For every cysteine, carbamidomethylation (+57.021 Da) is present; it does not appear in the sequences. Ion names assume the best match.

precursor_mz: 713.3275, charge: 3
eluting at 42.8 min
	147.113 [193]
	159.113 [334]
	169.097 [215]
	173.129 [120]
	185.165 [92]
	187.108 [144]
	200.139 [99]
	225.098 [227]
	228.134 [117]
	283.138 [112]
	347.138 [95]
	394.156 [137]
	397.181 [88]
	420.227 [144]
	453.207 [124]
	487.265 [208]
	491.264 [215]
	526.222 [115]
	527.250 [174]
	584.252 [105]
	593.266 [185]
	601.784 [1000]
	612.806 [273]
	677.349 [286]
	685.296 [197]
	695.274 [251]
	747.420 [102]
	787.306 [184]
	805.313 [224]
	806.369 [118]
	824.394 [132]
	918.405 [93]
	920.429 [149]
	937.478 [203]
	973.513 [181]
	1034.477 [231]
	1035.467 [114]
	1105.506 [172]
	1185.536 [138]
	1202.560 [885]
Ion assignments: y10++ = 601.78; y10 = 1202.56; a2 = 159.11; y5 = 677.35; y8 = 1034.48; b9-H2O = 805.31; y4 = 491.26; b2-H2O = 169.10; y1 = 147.11; y10-NH3++ = 593.27; y9 = 1105.51; y7 = 920.43; y3 = 420.23; b2 = 187.11; y10-NH3 = 1185.54; y15++ = 824.39; internal PANNE = 526.22; internal PAN = 283.14; b3 = 347.14; b10-H2O = 918.41; internal PANN = 397.18
Best match: SVCGSSGTSIPANNEWACLK
Confidence: confident
Competing matches: none found
Molecular formula: C88H140N26O32S2; Protein match: Uncharacterized protein (PSYICH_LOCUS6540, A0A9P0CQP2); Residues: 31-50; Protein's organism: Psylliodes chrysocephalus; Measured neutral mass: 2136.961 Da

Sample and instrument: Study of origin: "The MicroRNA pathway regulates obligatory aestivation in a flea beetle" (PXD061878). Species of origin: Psylliodes chrysocephalus. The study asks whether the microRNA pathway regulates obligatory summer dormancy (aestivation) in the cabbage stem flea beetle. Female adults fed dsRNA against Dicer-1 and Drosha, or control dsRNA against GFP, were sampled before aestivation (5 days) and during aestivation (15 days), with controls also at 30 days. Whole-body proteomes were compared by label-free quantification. Sample conditions: material: whole body, adult females (pool of 4). Peptides were produced with trypsin as the protease. Instrument: Q Exactive, HCD.